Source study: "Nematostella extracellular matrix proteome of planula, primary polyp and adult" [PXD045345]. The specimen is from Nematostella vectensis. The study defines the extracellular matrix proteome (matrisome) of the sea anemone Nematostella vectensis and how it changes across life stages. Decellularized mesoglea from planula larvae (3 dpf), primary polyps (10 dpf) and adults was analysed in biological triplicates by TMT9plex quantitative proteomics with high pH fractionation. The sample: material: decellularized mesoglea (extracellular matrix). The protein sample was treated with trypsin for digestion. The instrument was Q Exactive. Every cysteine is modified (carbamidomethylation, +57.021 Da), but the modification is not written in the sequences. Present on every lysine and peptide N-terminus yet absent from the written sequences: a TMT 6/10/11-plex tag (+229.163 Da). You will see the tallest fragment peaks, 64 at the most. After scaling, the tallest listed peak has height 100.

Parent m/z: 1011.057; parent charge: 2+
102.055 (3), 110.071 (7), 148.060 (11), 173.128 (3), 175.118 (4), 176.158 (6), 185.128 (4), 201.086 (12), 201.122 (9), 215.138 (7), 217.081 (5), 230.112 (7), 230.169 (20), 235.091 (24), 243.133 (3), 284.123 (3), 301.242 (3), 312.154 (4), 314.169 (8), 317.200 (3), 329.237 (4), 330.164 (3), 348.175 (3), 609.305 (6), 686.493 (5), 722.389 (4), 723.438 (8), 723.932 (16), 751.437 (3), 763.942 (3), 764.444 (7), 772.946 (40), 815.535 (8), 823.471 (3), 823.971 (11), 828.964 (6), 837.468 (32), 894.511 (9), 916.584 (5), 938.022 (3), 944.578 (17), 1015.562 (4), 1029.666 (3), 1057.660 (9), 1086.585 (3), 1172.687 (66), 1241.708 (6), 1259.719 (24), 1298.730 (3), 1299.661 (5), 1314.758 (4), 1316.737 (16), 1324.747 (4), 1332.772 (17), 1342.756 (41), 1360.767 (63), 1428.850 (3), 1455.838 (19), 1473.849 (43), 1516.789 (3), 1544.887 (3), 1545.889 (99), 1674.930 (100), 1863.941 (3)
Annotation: 148.060 is y1, 235.091 is y2, 348.175 is y3, 329.237 is b1, 686.493 is b2, 815.535 is b3, 944.578 is b4, 1057.660 is b5, 1172.687 is b6, 1259.719 is b7, 1360.767 is b8, 1473.849 is b9, 1544.887 is b10, 772.946 is b10^2+, 837.468 is b11^2+, 217.081 is y2-H2O, 330.164 is y3-H2O, 1241.708 is b7-H2O, 1342.756 is b8-H2O, 1455.838 is b9-H2O, 763.942 is b10-H2O^2+, 301.242 is a1, 916.584 is a4, 1029.666 is a5, 1332.772 is a8, 173.128 is int(LS-CO), 185.128 is int(LA), 201.086 is int(AE), 201.122 is int(LS), 215.138 is int(TL), 243.133 is int(EL), 314.169 is int(LAE), 102.055 is imm E, 230.169 is tag ion
Leading candidate: VKEELDSTLAELSE [very high]
Modifications: only the fixed ones
Chemical formula: C82[13C]8H151N17[15N]2O32
Explained intensity: 60%
Backbone bonds with an ion: 13 of 13
Protein: Tropomyosin (NEMVEDRAFT_v1g237239, Q6S5G5)
Protein's organism: Nematostella vectensis
Order not shown by the fragments: none